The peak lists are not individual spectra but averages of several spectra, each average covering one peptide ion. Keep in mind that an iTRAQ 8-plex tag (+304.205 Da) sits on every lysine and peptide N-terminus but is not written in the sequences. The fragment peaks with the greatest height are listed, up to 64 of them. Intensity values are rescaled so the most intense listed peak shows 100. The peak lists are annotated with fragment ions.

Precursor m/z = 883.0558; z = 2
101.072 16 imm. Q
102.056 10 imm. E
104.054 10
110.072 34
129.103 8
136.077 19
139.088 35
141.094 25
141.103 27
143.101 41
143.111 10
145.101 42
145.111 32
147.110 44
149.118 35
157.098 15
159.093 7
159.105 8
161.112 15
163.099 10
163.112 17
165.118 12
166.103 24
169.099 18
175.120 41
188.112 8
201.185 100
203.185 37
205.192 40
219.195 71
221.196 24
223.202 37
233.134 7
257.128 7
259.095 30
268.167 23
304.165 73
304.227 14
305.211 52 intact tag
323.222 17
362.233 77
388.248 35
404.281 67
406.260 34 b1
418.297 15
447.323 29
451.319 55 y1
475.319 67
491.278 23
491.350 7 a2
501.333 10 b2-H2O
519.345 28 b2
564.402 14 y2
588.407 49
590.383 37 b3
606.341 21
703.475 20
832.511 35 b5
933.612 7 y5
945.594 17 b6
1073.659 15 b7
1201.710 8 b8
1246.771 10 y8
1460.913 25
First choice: TIALELQQLK
Confidence: 99%
PTMs: only the fixed ones
Formula: C66[13C]14H141N19[15N]2O22
Theoretical neutral mass: 1764.0970 Da
Intensity explained: 20%
Taxon: Escherichia coli
Order taken from the database: L4-E5

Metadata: The sample is from Escherichia coli. How were the ions fragmented? By HCD.